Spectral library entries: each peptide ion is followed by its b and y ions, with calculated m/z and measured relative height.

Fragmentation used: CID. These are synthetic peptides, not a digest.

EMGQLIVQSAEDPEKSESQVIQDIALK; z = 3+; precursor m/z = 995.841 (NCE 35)
331.234 4 y_3
444.318 3 y_4
446.170 2 b_4
514.311 2 y_9²⁺
559.254 7 b_5
622.348 1 y_11²⁺
672.339 9 b_6
687.404 9 y_6
729.912 4 y_13²⁺
771.407 6 b_7
800.488 27 y_7
828.401 2 b_15²⁺
842.959 27 y_15²⁺
871.917 2 b_16²⁺
899.466 13 b_8
900.473 28 y_16²⁺
936.438 10 b_17²⁺
964.994 9 y_17²⁺
979.954 6 b_18²⁺
986.498 6 b_9
1000.513 1 y_18²⁺
1027.615 8 y_9
1043.984 21 b_19²⁺
1057.535 4 b_10
1093.518 10 b_20²⁺
1108.058 37 y_20²⁺
1114.647 18 y_10
1150.060 5 b_21²⁺
1157.592 100 y_21²⁺
1186.577 4 b_11
1214.134 67 y_22²⁺
1243.689 5 y_11
1270.676 34 y_23²⁺
1271.603 19 b_23²⁺
1301.604 6 b_12
1328.145 6 b_24²⁺
1330.721 8 y_12
1334.706 3 y_24²⁺
1363.663 19 b_25²⁺
1398.657 1 b_13
1420.205 9 b_26²⁺
1527.700 2 b_14
1655.795 1 b_15
1684.912 2 y_15
1742.827 1 b_16

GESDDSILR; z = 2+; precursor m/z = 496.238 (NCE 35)
175.119 5 y_1
187.071 14 b_2
274.103 5 b_3
288.203 12 y_2
401.287 2 y_3
403.206 16 y_7²⁺
488.319 100 y_4
591.189 2 b_6
603.346 7 y_5
704.273 5 b_7
718.373 7 y_6
805.405 56 y_7

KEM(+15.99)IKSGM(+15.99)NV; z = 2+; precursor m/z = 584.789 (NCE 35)
232.129 9 y_2
258.145 12 b_2
379.165 6 y_3
405.180 15 b_3
436.186 12 y_4
469.228 21 b_8²⁺
518.264 62 b_4
520.741 100 y_9²⁺
523.218 44 y_5
526.249 41 b_9²⁺
646.359 29 b_5
651.313 44 y_6
733.391 9 b_6
764.397 29 y_7
790.413 3 b_7
911.432 35 y_8
937.448 12 b_8
1040.475 94 y_9

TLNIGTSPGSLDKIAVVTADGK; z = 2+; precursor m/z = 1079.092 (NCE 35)
329.182 2 b_3
390.198 6 y_4
442.266 4 b_4
491.246 20 y_5
499.287 2 b_5
558.817 6 y_11²⁺
590.314 20 y_6
600.335 6 b_6
615.359 2 y_12²⁺
642.843 4 b_13²⁺
687.367 8 b_7
689.383 14 y_7
699.385 10 b_14²⁺
734.904 4 b_15²⁺
735.912 12 y_15²⁺
760.420 18 y_8
779.428 6 y_16²⁺
784.420 16 b_8
829.952 16 y_17²⁺
833.972 16 b_17²⁺
841.441 4 b_9
858.462 20 y_18²⁺
873.504 16 y_9
884.496 2 b_18²⁺
915.004 22 y_19²⁺
920.015 10 b_19²⁺
928.473 12 b_10
972.026 31 y_20²⁺
977.528 27 b_20²⁺
1001.599 27 y_10
1006.039 45 b_21²⁺
1041.557 14 b_11
1116.626 18 y_11
1156.584 10 b_12
1229.710 12 y_12
1284.679 4 b_13
1316.742 8 y_13
1373.763 10 y_14
1397.763 18 b_14
1468.801 14 b_15
1470.816 100 y_15
1557.848 24 y_16
1567.869 22 b_16
1658.896 24 y_17
1666.937 24 b_17
1715.917 18 y_18
1767.985 6 b_18
1829.001 4 y_19
1839.022 6 b_19
1954.049 18 b_20

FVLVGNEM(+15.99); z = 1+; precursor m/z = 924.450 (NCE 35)
360.228 6 b_3
409.139 7 y_3
459.297 9 b_4
466.160 44 y_4
565.229 89 y_5
630.361 13 b_6
678.313 100 y_6
759.404 77 b_7

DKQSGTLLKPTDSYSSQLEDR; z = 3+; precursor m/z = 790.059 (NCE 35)
244.129 4 b_2
290.146 5 y_2
372.188 6 b_3
417.701 1 y_7²⁺
419.188 5 y_3
459.220 3 b_4
486.280 1 b_9²⁺
499.233 2 y_8²⁺
516.241 5 b_5
532.273 11 y_4
585.330 2 b_11²⁺
600.262 2 y_10²⁺
617.289 5 b_6
642.843 12 b_12²⁺
650.786 12 y_11²⁺
660.331 100 y_5
686.359 5 b_13²⁺
699.313 49 y_12²⁺
730.373 6 b_7
747.363 15 y_6
763.360 36 y_13²⁺
767.891 10 b_14²⁺
811.407 3 b_15²⁺
819.902 10 y_14²⁺
834.395 32 y_7
843.457 22 b_8
854.923 2 b_16²⁺
876.444 9 y_15²⁺
918.952 5 b_17²⁺
926.968 4 y_16²⁺
955.479 29 y_17²⁺
971.552 18 b_9
975.494 6 b_18²⁺
997.458 8 y_8
998.995 33 y_18²⁺
1040.016 13 b_19²⁺
1063.024 64 y_19²⁺
1084.491 23 y_9
1097.529 10 b_20²⁺
1199.517 4 y_10
1284.679 1 b_12
1300.565 3 y_11
1397.618 19 y_12

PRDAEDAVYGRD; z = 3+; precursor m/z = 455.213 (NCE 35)
255.619 14 y_4²⁺
285.138 1 b_5²⁺
305.153 9 y_5²⁺
340.672 2 y_6²⁺
342.651 8 b_6²⁺
347.167 32 y_3
369.188 4 b_3
378.170 30 b_7²⁺
398.185 2 y_7²⁺
427.704 39 b_8²⁺
509.235 15 b_9²⁺
510.231 100 y_4
569.268 5 b_5
609.299 11 y_5
615.797 3 b_11²⁺
680.336 2 y_6
684.295 3 b_6
755.332 29 b_7
854.400 11 b_8

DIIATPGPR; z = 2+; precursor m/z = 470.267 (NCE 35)
175.119 5 y_1
229.118 40 b_2
272.172 3 y_2
299.669 2 y_6²⁺
329.193 4 y_3
342.202 42 b_3
356.211 26 y_7²⁺
412.753 2 y_8²⁺
413.239 41 b_4
426.246 100 y_4
514.287 71 b_5
527.294 51 y_5
598.331 70 y_6
611.340 2 b_6
668.361 2 b_7
711.415 65 y_7
765.414 2 b_8